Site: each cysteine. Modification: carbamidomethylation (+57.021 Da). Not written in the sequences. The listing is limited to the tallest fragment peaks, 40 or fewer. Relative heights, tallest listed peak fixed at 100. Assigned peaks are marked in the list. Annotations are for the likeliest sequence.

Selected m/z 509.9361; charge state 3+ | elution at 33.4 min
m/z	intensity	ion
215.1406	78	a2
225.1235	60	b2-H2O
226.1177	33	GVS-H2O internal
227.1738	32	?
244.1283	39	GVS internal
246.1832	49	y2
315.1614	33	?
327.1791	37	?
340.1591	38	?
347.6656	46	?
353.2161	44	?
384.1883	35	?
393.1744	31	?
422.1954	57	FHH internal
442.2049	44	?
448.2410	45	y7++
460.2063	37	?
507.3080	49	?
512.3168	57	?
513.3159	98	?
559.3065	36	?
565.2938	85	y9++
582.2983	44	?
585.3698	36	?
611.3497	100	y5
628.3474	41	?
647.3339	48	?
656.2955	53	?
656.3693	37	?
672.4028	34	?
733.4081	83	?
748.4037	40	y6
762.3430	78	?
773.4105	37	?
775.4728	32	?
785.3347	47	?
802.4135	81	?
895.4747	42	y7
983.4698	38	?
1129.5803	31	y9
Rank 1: ELGVSFFHHEVVK
Confidence: 0.90
Modifications: none | Precursor error: -1.1 ppm | Intensity explained: 34% | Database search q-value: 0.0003 | Residues the ladder does not order: E1-V4, S5-F6, H9-V11, V12-K13

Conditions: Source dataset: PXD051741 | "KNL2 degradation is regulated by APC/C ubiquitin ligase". Sample source (organism): Arabidopsis thaliana. Digestion enzyme: trypsin. Data were collected on maXis.